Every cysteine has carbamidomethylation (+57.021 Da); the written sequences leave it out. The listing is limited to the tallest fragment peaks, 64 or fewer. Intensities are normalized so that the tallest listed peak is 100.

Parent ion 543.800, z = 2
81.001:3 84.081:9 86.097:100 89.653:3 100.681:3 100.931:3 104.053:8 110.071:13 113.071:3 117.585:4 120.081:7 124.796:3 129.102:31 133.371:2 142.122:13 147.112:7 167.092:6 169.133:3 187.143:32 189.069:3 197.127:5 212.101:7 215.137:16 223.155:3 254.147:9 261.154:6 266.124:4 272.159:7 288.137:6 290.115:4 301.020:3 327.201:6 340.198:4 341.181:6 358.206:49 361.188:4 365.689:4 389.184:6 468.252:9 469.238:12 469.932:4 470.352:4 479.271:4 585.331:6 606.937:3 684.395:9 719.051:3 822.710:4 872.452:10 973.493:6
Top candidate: ITGMVVQPNK (confidence 99%)
Molecular formula: C47H83N13O14S
Calculated monoisotopic mass: 1085.5903 Da
Share of listed intensity explained: 77%
Observed mass: 1085.585 Da
Residues whose order the peaks leave open: V6-Q7
Fragment assignments: imm(K-17) (84.081); imm(L/I) (86.097); imm(M) (104.053); y1-18 (129.102); y1 (147.112); a2 (187.143); GM internal (189.069); b2-18 (197.127); PN internal (212.101); b2 (215.137); b3-18 (254.147); y2 (261.154); b3 (272.159); GMV internal (288.137); TGM internal (290.115); VVQ internal (327.201); y3-17 (341.181); y3 (358.206); TGMV internal (389.184); y4-18 (468.252); y4-17 (469.238); y5 (585.331); y6 (684.395); y8 (872.452); y9 (973.493)

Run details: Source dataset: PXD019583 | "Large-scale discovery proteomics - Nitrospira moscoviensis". Organism of origin: Nitrospira moscoviensis. Sample details: run type: fraction series; strain: M-1; genome: NZ_CP011801.1; material: cells; medium: NOB mineral salts medium with nitrite; setting: membrane bioreactor, steady state; extract: soluble protein fraction, high pH reversed-phase fractionated; fraction: high pH fraction 6. Proteins were subjected to digestion with trypsin. Tandem mass spectra were obtained on Q Exactive.